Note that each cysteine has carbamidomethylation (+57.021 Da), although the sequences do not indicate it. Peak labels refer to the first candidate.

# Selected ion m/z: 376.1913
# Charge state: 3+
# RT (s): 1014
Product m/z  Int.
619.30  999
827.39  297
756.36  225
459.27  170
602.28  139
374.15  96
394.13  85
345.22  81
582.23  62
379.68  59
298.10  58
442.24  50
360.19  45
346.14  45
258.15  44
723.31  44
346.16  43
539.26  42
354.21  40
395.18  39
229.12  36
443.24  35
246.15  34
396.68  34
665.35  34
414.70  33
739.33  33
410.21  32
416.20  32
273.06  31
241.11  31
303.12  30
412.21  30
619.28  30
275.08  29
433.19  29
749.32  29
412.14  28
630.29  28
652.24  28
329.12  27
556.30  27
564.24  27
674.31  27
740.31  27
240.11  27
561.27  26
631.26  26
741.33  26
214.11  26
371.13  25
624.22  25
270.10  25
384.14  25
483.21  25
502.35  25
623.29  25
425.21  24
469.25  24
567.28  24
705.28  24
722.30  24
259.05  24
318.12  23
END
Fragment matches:
246.15	y2 +AR
345.22	y3 +V
459.27	y4 +N
619.30	y5 +C
756.36	y6 +H
827.39	y7 +A
442.24	y4-NH3
602.28	y5-NH3
739.33	y6-NH3
275.08	int(CN)
298.10	int(HC)
395.18	int(WAH)
412.14	int(HCN)
Candidate: LWAHCNVAR - 0.99
Chemical formula: C49H75N17O12S
Monoisotopic mass: 1125.5502 Da
Error: +1.7 ppm
Share of listed intensity explained: 56%
Bonds covered: 6 of 8
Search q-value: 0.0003
Protein: 5-aminolevulinate synthase (CCNA_01417, A0A0H3C6H4)
Location: 394-402
Precursor neutral mass: 1125.552 Da

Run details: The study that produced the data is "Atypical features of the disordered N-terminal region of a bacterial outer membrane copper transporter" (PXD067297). Origin (species): Caulobacter vibrioides NA1000. The sample: strain: NA1000; medium: PYE. Digestion enzyme: trypsin. MS/MS acquired on timsTOF Pro.